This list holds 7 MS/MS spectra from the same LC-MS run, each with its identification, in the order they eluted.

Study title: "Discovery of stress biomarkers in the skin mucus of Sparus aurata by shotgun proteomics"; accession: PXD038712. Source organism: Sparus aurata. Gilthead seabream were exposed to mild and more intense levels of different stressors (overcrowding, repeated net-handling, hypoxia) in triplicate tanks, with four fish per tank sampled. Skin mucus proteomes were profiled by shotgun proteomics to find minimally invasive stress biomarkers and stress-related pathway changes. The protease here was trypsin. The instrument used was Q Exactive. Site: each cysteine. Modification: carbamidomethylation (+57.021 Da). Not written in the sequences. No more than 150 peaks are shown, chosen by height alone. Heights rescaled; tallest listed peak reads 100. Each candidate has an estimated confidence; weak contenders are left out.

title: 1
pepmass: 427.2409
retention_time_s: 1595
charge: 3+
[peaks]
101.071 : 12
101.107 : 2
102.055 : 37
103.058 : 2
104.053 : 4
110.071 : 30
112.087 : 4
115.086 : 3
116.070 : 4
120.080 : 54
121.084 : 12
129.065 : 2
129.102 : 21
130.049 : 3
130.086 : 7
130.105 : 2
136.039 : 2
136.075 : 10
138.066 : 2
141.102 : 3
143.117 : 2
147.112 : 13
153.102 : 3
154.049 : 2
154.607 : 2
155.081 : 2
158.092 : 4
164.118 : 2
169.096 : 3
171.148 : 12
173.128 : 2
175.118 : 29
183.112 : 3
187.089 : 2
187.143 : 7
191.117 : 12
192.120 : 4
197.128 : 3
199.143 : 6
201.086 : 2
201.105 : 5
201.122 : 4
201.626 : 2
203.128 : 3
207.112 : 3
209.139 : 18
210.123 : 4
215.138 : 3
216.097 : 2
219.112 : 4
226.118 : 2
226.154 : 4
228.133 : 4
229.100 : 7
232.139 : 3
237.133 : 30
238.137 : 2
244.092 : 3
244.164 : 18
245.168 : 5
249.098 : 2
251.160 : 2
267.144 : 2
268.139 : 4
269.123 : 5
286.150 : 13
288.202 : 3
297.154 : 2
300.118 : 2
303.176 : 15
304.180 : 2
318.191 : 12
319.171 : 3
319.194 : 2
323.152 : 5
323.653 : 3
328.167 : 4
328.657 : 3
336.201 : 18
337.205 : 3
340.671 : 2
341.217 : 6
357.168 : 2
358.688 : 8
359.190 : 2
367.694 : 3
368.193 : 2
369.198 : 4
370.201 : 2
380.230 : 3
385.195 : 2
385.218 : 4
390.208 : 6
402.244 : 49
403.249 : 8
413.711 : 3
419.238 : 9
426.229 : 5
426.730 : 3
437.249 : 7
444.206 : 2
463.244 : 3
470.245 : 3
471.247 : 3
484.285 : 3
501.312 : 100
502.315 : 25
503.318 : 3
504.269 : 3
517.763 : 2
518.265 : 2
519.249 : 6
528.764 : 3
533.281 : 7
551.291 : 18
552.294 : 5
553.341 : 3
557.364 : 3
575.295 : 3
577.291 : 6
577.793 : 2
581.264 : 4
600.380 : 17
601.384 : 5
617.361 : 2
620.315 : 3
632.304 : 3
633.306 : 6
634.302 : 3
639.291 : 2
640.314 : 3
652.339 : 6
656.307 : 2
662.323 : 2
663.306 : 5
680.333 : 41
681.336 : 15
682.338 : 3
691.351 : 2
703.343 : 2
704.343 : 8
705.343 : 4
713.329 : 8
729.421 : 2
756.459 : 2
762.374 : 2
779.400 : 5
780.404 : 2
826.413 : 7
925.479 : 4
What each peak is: immonium Q 101.071; immonium E 102.055; immonium E iso1 103.058; immonium H 110.071; immonium R-NH3 112.087; y1-NH3 158.092; internal VV-CO 171.148; internal VT-CO 173.128; y1 175.118; internal VT-H2O 183.112; internal VV 199.143; internal VT 201.122; a2 209.139; b4-H2O^2 210.123; internal TN 216.097; internal VQ 228.133; b2 237.133; b2 iso1 238.137; internal NE 244.092; y4^2 251.160; b5-H2O^2 267.144; y2-NH3 286.150; y2 303.176; y2 iso1 304.180; b3-H2O 318.191; b3-H2O iso1 319.194; b3 336.201; b3 iso1 337.205; b6^2 340.671; y3-NH3 385.218; b7^2 390.208; y3 402.244; y3 iso1 403.249; b4-H2O 419.238; b4 437.249; internal VTNE 444.206; y4-NH3 484.285; y4 501.312; y4 iso1 502.315; y4 iso2 503.318; b5-H2O 533.281; b5 551.291; b5 iso1 552.294; y5 600.380; y5 iso1 601.384; a6 652.339; b6-H2O 662.323; b6-NH3 663.306; b6 680.333; b6 iso1 681.336; b6 iso2 682.338; y6 729.421; b7-NH3 762.374; b7 779.400; b7 iso1 780.404
Sequence: HVVTNEVVVQR 99%

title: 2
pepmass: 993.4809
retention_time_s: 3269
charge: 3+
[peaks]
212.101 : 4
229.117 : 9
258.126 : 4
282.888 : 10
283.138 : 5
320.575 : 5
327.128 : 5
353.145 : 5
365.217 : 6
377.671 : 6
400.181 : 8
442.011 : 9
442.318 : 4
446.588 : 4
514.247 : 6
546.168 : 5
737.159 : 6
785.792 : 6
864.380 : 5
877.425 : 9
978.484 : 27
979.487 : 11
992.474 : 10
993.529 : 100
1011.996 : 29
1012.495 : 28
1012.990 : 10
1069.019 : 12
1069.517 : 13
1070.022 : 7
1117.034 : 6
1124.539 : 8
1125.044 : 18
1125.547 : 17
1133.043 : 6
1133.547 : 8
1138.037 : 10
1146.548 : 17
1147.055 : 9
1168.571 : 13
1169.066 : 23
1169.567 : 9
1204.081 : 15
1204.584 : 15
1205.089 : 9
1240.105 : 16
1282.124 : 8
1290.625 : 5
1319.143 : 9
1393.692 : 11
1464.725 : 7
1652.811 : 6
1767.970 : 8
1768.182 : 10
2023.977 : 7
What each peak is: internal NP 212.101; b2 229.117; internal NPA 283.138; y3 365.217; b4 400.181; y17^2 877.425; y9 978.484; y9 iso1 979.487; y20^2 1011.996; y20^2 iso1 1012.495; y20^2 iso2 1012.990; y21^2 1069.019; y21^2 iso1 1069.517; y21^2 iso2 1070.022; b12 1124.539; y22^2 1133.043; y22^2 iso1 1133.547; y23^2 1168.571; y23^2 iso1 1169.066; y23^2 iso2 1169.567; y24^2 1204.081; y24^2 iso1 1204.584; y24^2 iso2 1205.089; y13 1393.692; y14 1464.725; y16 1652.811
Sequence: VENGTAAAQNPATTSTAGETKPLSNSDFAK 90%

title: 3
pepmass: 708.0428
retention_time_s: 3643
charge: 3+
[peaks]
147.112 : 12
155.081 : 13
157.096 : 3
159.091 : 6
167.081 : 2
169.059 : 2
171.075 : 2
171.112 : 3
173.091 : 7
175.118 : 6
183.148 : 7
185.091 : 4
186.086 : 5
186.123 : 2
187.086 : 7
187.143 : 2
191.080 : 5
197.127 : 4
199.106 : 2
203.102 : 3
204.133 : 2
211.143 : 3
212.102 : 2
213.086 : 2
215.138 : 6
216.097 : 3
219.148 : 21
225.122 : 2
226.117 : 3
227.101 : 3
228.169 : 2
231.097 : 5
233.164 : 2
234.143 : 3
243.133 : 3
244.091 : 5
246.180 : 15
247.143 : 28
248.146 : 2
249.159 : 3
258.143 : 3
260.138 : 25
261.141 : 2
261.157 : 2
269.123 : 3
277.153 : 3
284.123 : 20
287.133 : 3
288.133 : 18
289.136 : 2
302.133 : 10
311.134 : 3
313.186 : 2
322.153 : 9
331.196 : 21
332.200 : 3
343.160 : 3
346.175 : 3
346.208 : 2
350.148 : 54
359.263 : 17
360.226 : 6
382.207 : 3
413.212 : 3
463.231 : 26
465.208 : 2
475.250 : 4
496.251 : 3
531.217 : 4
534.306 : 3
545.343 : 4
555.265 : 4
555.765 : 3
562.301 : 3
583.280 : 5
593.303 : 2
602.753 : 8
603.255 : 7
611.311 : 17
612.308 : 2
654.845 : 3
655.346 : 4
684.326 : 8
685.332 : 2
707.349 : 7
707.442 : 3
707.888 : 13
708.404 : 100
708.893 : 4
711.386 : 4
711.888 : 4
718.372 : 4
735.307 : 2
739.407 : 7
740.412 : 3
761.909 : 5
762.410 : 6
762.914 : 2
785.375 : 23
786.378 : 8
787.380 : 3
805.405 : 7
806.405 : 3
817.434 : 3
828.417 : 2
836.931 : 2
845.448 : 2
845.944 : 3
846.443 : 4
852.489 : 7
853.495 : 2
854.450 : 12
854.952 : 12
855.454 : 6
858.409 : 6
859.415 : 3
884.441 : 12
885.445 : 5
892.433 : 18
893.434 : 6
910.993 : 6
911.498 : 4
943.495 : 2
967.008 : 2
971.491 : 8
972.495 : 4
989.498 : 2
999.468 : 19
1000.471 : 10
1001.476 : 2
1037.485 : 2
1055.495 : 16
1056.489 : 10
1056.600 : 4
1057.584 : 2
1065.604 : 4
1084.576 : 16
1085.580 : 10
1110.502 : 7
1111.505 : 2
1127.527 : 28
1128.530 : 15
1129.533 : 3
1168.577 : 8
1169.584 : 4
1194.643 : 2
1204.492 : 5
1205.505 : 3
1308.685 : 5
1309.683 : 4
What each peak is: y1 147.112; b2-H2O 155.081; b2 173.091; y2-H2O 258.143; internal GQT-H2O 269.123; b3-H2O 284.123; internal GQT 287.133; b3 302.133; internal ENV 343.160; y3 413.212; internal PTHE 465.208; y4-H2O 496.251; y5-H2O 593.303; y5 611.311; y11^2 654.845; y11^2 iso1 655.346; y12^2 711.386; y12^2 iso1 711.888; y6 739.407; y6 iso1 740.412; y13^2 761.909; y13^2 iso1 762.410; y13^2 iso2 762.914; y14-NH3^2 817.434; y15-H2O^2 845.448; y15-NH3^2 845.944; y15-NH3^2 iso1 846.443; y7 852.489; y7 iso1 853.495; y15^2 854.450; y15^2 iso1 854.952; y15^2 iso2 855.454; y16^2 910.993; y16^2 iso1 911.498; y17-NH3^2 967.008; y9 1065.604; y10 1194.643; y11 1308.685; y11 iso1 1309.683
Sequence: ATELGQTLNENVIKPTHEK 99%
Another precursor seems to contribute: TWQDVTTSSAYR, 2+, precursor 707.83. Ions: y1 175.118; b2 288.133; b4 531.217; y5 583.280; y6 684.326; y7 785.375; y8 884.441; y9 999.468; y10 1127.527

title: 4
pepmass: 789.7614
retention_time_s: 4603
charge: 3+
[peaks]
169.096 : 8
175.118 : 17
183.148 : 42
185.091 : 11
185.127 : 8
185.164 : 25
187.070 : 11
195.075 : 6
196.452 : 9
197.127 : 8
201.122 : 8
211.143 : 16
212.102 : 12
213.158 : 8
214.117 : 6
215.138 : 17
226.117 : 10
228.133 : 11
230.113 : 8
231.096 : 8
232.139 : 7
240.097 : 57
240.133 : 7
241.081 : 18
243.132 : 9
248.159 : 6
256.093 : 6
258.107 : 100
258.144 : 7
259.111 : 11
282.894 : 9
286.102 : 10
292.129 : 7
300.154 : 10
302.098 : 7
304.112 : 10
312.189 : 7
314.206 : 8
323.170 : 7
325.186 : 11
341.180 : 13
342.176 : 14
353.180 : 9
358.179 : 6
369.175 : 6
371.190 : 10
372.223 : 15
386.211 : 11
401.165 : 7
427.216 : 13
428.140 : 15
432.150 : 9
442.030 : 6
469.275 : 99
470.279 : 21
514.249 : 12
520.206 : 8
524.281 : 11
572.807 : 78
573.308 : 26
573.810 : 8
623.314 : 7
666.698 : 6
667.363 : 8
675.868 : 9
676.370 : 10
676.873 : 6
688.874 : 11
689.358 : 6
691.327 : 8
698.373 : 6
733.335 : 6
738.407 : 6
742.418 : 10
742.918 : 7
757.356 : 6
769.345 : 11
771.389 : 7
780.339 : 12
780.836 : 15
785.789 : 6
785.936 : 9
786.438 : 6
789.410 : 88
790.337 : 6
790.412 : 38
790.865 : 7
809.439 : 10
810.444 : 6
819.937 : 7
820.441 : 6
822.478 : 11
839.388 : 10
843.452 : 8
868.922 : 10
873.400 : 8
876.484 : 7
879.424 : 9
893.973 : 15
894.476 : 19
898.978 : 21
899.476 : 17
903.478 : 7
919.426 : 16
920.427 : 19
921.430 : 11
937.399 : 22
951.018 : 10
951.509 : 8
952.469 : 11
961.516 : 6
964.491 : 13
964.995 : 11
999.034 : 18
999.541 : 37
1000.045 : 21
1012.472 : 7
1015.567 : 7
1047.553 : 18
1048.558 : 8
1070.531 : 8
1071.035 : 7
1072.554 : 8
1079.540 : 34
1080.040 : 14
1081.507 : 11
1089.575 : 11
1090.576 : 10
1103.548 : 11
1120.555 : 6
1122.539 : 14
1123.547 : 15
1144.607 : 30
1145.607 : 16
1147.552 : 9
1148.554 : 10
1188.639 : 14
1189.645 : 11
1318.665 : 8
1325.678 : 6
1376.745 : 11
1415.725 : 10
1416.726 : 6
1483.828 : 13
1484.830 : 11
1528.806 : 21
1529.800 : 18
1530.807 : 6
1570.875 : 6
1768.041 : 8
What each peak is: a2 230.113; b2-H2O 240.097; b2-NH3 241.081; b2 258.107; y2-NH3 258.144; b2 iso1 259.111; internal TDS-H2O 286.102; internal TDS 304.112; internal PIT 312.189; internal PPQ 323.170; internal NIP 325.186; b3-H2O 353.180; b3 371.190; y3 372.223; internal TDSP 401.165; internal PITD 427.216; y4 469.275; y4 iso1 470.279; internal PITDS 514.249; y13^2 742.418; y13^2 iso1 742.918; y14^2 785.936; y14^2 iso1 786.438; y15^2 843.452; y16^2 893.973; y16^2 iso1 894.476; y8 961.516; y18^2 999.034; y18^2 iso1 999.541; y18^2 iso2 1000.045; y9-NH3 1072.554; y9 1089.575; y9 iso1 1090.576; y10 1188.639; y10 iso1 1189.645; y13 1483.828; y13 iso1 1484.830; y14 1570.875
Sequence: EQIPITDSPVVVQQHNIPPQK 99%

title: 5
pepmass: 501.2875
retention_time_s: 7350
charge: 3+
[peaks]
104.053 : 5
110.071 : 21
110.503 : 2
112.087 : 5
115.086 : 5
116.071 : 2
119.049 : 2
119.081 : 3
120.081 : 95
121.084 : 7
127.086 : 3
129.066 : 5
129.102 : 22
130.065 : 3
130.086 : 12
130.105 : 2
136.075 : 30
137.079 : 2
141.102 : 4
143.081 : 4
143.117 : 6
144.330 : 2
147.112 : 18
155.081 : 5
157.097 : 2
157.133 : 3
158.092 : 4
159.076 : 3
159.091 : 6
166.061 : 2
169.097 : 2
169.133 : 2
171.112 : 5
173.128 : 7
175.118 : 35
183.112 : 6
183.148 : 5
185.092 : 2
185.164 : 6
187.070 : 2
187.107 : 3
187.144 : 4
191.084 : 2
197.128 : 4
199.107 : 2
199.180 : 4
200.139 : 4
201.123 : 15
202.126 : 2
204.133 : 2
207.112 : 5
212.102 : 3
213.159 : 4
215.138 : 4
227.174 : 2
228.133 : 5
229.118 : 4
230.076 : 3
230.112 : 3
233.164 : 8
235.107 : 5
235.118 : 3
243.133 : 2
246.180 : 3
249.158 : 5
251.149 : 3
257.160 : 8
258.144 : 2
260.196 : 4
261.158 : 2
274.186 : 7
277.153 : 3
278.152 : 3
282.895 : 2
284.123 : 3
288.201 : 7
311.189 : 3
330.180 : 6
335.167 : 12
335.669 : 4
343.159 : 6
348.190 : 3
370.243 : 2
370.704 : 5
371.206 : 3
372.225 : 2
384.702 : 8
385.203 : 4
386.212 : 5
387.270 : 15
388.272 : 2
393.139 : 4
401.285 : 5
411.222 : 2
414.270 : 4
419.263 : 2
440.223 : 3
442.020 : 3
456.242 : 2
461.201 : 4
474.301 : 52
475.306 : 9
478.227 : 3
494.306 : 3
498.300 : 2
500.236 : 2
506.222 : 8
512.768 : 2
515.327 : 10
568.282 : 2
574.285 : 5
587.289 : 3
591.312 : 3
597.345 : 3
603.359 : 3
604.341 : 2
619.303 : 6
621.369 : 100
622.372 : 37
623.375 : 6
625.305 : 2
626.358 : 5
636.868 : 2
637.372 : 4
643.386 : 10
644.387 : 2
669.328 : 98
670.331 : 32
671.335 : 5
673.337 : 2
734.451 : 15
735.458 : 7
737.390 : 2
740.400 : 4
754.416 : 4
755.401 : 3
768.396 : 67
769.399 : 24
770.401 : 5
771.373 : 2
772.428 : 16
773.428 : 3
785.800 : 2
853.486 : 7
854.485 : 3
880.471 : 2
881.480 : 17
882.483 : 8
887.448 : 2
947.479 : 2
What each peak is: immonium R-NH3 112.087; immonium F 120.081; immonium F iso1 121.084; internal PA-CO 141.102; y1-NH3 158.092; internal AD-CO 159.076; internal PA 169.097; internal SL-CO 173.128; y1 175.118; internal SL-H2O 183.112; internal VI-CO 185.164; internal AD 187.070; internal SL 201.123; internal SL iso1 202.126; internal FS-CO 207.112; b2-H2O 212.102; internal VI 213.159; b2 230.112; internal IF-CO 233.164; internal FS 235.107; y2-NH3 257.160; internal IF 261.158; y2 274.186; internal PAD 284.123; y5^2 311.189; internal IFS-H2O 330.180; b6^2 335.167; b6^2 iso1 335.669; internal IFS 348.190; y3-NH3 370.243; b7^2 384.702; b7^2 iso1 385.203; b3 386.212; y3 387.270; y3 iso1 388.272; internal RPAD 440.223; y4 474.301; y4 iso1 475.306; y5-H2O 603.359; y5-NH3 604.341; y5 621.369; y5 iso1 622.372; y5 iso2 623.375; y11^2 636.868; b6 669.328; b6 iso1 670.331; b6 iso2 671.335; y6 734.451; y6 iso1 735.458; a7 740.400; b7 768.396; b7 iso1 769.399; b7 iso2 770.401; a8 853.486; a8 iso1 854.485; b8 881.480; b8 iso1 882.483
Sequence: TQRPADVIFSLVR 99%

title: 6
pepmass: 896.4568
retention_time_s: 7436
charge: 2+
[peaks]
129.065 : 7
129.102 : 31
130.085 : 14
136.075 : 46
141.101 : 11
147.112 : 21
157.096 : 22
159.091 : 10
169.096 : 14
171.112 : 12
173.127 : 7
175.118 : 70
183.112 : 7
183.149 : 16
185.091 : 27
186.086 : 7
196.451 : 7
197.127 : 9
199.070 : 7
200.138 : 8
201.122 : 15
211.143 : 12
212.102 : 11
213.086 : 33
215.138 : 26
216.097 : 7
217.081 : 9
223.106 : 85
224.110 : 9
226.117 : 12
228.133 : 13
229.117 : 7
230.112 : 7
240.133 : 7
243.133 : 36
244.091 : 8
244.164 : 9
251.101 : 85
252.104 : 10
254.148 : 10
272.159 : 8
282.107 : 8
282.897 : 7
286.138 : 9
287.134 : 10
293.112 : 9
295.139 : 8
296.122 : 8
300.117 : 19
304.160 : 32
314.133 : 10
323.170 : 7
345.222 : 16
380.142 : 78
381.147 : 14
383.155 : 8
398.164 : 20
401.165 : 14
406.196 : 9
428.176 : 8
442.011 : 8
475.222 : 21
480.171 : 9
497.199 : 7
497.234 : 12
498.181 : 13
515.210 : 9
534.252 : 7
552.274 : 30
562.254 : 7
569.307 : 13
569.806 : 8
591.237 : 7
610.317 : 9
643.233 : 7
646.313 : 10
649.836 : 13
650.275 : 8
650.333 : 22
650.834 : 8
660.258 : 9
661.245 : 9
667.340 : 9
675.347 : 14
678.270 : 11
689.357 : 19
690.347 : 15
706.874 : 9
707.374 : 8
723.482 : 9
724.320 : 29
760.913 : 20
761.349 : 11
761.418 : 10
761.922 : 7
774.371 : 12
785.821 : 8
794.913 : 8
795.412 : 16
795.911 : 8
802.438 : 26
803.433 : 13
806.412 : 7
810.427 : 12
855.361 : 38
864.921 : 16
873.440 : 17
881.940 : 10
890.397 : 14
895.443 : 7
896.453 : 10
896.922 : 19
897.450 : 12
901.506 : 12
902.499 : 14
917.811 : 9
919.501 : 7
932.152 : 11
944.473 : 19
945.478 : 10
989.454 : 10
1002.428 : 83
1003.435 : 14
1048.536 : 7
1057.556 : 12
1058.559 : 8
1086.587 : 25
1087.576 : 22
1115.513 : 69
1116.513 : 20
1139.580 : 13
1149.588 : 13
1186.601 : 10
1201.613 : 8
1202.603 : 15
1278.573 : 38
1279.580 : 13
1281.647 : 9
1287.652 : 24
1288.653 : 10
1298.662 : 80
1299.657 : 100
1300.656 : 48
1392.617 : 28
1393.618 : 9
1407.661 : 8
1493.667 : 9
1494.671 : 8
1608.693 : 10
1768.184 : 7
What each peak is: immonium Y 136.075; y1 175.118; a2 215.138; b2 243.133; y3 345.222; b3 406.196; y6 646.313; y7 774.371; y8 873.440; parent^2 896.453; y9 944.473; y9 iso1 945.478; y10 1057.556; y10 iso1 1058.559; y11 1186.601; y12 1287.652; y12 iso1 1288.653
Sequence: LEYVTELAVQADDGLR 90%

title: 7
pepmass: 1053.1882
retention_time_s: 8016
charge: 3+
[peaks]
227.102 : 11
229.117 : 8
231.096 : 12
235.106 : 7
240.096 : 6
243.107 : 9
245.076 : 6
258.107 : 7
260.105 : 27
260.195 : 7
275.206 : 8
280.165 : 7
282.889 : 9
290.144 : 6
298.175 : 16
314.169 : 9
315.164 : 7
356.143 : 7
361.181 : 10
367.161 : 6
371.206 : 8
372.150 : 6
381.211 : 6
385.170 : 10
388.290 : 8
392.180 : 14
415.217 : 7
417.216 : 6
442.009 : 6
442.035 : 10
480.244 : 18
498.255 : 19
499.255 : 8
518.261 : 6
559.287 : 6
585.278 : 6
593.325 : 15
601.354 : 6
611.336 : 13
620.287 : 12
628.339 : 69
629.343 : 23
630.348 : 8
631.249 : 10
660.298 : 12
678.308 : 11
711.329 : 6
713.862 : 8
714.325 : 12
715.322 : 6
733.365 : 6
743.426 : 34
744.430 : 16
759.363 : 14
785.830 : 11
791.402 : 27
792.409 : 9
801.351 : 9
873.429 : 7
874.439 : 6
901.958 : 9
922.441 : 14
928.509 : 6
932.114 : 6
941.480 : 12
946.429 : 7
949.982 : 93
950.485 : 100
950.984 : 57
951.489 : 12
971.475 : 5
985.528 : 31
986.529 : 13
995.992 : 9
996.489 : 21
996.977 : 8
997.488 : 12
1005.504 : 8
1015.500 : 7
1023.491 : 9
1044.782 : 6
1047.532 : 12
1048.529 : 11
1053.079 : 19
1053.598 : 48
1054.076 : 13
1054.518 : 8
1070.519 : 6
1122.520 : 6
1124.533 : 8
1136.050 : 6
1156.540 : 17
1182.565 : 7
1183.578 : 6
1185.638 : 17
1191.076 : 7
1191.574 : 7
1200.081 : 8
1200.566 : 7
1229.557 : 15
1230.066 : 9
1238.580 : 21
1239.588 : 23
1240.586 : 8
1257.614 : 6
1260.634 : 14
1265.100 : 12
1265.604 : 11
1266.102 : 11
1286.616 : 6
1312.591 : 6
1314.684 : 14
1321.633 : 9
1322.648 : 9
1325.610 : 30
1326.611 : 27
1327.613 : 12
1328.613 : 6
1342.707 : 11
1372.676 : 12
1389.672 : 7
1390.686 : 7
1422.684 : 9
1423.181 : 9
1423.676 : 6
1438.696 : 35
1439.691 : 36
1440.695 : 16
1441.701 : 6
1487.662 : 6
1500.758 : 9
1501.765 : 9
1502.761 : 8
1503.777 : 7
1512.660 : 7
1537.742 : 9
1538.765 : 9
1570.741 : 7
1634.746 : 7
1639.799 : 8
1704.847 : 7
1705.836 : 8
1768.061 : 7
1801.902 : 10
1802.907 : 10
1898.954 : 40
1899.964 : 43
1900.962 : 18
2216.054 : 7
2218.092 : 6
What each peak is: internal GGQ 243.107; y2 275.206; b3 314.169; internal SLGG 315.164; internal PEE 356.143; internal NQE 372.150; y3 388.290; b4 415.217; b5-H2O 498.255; b5-H2O iso1 499.255; internal PPGFW 585.278; y11^2 593.325; b6-H2O 611.336; internal PPGFWE 714.325; internal PPGFWE iso1 715.322; y6 743.426; y6 iso1 744.430; y8 928.509; y17^2 949.982; y17^2 iso1 950.485; y17^2 iso2 950.984; y17^2 iso3 951.489; y9 985.528; y9 iso1 986.529; y18-H2O^2 1005.504; y11 1185.638; y21-NH3^2 1191.076; y21-NH3^2 iso1 1191.574; y22^2 1265.100; y22^2 iso1 1265.604; y22^2 iso2 1266.102; y12 1314.684; y23^2 1321.633; y25^2 1422.684; y25^2 iso1 1423.181; y25^2 iso2 1423.676; y13 1500.758; y13 iso1 1501.765; y13 iso2 1502.761; y13 iso3 1503.777; y15 1704.847; y15 iso1 1705.836; y16 1801.902; y16 iso1 1802.907; y17 1898.954; y17 iso1 1899.964; y17 iso2 1900.962
Sequence: AEITTIMQNQEPPGFWESLGGQPEEIKK 99%